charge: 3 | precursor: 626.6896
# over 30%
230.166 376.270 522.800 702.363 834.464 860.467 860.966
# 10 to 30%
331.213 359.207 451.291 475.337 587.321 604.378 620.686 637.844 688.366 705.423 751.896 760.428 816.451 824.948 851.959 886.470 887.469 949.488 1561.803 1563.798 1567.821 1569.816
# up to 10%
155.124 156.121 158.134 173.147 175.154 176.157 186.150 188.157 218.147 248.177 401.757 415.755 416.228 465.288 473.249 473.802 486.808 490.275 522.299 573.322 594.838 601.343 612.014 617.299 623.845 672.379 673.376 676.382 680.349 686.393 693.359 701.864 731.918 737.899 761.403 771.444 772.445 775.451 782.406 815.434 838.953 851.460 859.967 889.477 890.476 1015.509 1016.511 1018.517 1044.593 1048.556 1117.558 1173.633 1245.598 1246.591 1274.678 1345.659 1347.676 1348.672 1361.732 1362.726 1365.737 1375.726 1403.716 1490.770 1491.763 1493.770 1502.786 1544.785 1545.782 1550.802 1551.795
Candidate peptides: {"(+229.16)-EGGK(+229.16)VN(+0.98)ETEVK(+229.16)": 0.99}
PTMs: a TMT 6/10/11-plex tag on the N-terminus, a TMT 6/10/11-plex tag on K4, deamidation on N6 and a TMT 6/10/11-plex tag on K11
Bond coverage: 10 of 10
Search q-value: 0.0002
Protein: Microtubule-associated protein 2 (Map2, P20357)
Taxon: Mus musculus
Order not fixed by the main ion series: none
Ion assignments:
* 230.166 = tag ion
* 331.213 = a(1)
* 359.207 = b(1)
* 376.270 = y(1)
* 415.755 = b(4)++
* 416.228 = b(2)
* 465.288 = b(5)++
* 473.249 = b(3)
* 475.337 = y(2)
* 522.800 = b(6)++
* 587.321 = b(7)++
* 604.378 = y(3)
* 620.686 = p-H2O+++
* 637.844 = b(8)++
* 693.359 = b(9)-H2O++
* 702.363 = b(9)++
* 705.423 = y(4)
* 731.918 = y(9)++
* 751.896 = b(10)++
* 760.428 = y(10)++
* 816.451 = y(5)-H2O
* 834.464 = y(5)
* 949.488 = y(6)
* 1044.593 = b(6)
* 1048.556 = y(7)
* 1173.633 = b(7)
* 1274.678 = b(8)
* 1375.726 = a(9)
* 1403.716 = b(9)
* 1502.786 = b(10)

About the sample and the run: The sample is from Mus musculus. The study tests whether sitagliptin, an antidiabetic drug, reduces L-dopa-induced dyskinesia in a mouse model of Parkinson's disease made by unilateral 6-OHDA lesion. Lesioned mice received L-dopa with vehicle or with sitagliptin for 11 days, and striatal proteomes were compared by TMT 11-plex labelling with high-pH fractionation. Sample conditions: run type: fraction series; material: striatum; mixed conditions: vehicle + L-dopa and sitagliptin + L-dopa; fraction: fraction 01. Enzyme used for proteolysis: trypsin. Acquisition: HCD on Orbitrap Exploris 240.